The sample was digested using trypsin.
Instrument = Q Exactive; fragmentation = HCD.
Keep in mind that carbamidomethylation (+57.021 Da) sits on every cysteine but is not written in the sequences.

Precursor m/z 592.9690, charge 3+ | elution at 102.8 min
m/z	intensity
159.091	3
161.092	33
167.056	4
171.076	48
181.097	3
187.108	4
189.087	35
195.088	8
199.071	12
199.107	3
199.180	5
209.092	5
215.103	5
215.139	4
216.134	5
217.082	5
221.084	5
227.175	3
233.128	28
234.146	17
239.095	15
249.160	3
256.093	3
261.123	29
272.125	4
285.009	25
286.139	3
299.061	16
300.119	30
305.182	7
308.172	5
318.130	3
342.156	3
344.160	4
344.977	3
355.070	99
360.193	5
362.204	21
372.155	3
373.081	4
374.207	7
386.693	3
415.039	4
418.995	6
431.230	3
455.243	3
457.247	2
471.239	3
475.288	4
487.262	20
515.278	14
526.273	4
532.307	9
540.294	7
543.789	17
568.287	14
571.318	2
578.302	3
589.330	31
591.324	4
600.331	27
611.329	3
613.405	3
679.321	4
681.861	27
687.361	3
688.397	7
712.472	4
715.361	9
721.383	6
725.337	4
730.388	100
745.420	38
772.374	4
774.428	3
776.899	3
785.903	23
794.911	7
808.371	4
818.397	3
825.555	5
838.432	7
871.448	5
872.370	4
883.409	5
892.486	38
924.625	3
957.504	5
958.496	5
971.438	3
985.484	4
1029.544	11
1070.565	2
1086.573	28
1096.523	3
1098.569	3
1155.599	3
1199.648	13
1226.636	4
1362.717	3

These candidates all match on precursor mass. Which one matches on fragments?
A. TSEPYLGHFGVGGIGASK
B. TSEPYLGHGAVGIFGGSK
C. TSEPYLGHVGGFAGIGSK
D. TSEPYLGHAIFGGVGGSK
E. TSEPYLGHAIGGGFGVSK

(A)

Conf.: secure
Interpreted peaks:
730.388	y15++
171.076	b2-H2O
745.420	y9
892.486	y10
189.087	b2
161.092	a2
589.330	y7
300.119	b3-H2O
261.123	int. PY
1086.573	y12
233.128	int. PY-CO
600.331	y13++
681.861	y14++
785.903	y16-H2O++
362.204	y4
487.262	y15+++
543.789	y12++
234.146	y2
568.287	int. PYLGH
515.278	y11++
1199.648	y13
199.071	int. SE-H2O
1029.544	y11
715.361	int. PYLGHF
532.307	y6
195.088	int. GH
374.207	int. PYL
688.397	y8
838.432	y17++
794.911	y16++
305.182	y3
721.383	y15-H2O++
217.082	int. SE
216.134	y2-H2O
308.172	int. LGH
772.374	b16++
475.288	y5
591.324	y13-H2O++
318.130	b3
431.230	int. PYLG
342.156	int. GHF
1362.717	y14
471.239	int. YLGH
455.243	int. LGHF
571.318	y7-H2O